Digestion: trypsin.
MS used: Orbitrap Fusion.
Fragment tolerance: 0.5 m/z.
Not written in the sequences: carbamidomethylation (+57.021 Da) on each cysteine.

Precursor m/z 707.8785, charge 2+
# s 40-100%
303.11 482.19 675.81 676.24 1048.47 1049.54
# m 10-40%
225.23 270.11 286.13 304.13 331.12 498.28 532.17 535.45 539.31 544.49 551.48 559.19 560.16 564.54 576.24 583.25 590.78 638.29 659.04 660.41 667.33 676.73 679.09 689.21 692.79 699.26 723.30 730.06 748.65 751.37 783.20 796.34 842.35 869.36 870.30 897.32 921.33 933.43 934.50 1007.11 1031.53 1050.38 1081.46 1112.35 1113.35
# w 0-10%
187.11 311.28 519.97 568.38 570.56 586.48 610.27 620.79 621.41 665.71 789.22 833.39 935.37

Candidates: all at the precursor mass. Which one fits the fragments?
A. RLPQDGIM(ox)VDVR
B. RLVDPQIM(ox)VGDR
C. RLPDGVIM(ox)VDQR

C
Series b and y, matched ions: 6 for A, 2 for B and 10 for C.

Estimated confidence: 0.99
Interpreted peaks: y2 at 303.11 | y8 at 933.43 | y9 at 1048.47 | b2 at 270.11 | b4 at 482.19 | b5 at 539.31 | b6 at 638.29 | b7 at 751.37 | y2-NH3 at 286.13 | y9+i at 1049.54